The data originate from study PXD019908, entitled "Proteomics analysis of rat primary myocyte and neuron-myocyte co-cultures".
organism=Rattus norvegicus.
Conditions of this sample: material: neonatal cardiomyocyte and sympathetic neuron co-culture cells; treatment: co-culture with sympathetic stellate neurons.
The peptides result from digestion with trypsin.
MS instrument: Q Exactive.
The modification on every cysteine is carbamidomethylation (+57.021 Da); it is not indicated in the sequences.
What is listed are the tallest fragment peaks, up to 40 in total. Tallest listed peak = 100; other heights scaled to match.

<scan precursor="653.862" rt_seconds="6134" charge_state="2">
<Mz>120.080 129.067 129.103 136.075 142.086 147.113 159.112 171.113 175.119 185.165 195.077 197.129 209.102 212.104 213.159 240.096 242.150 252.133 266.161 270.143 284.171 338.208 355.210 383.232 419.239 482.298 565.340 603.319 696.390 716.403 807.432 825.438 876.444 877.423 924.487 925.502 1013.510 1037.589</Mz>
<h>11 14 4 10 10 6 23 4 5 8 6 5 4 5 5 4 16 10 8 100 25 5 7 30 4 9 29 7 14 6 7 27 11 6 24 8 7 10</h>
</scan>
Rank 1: [+27.9949]-LQLVEMPLAHK [90%]
Chemical formula: C59H99N15O16S
Intensity explained: 72%
Cleavages seen: 9 of 10
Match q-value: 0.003
From protein: Serpin H1 (Serpinh1, P29457)
Species: Rattus norvegicus
Neutral mass: 1305.709 Da
Order not shown by the fragments: P7-L8
Explained peaks:
- y1+, 147.113
- y2+, 284.171
- y3+, 355.210
- y5+, 565.340
- y6+, 696.390
- y7+, 825.438
- y8+, 924.487
- y9+, 1037.589
- b1+, 142.086
- b2+, 270.143
- b3+, 383.232
- b4+, 482.298
- y1-H2O+, 129.103
- y2-H2O+, 266.161
- y7-H2O+, 807.432
- b2-H2O+, 252.133
- a2+, 242.150
- int LV-CO, 185.165
- int AH, 209.102
- int LV, 213.159
- int PLAH, 419.239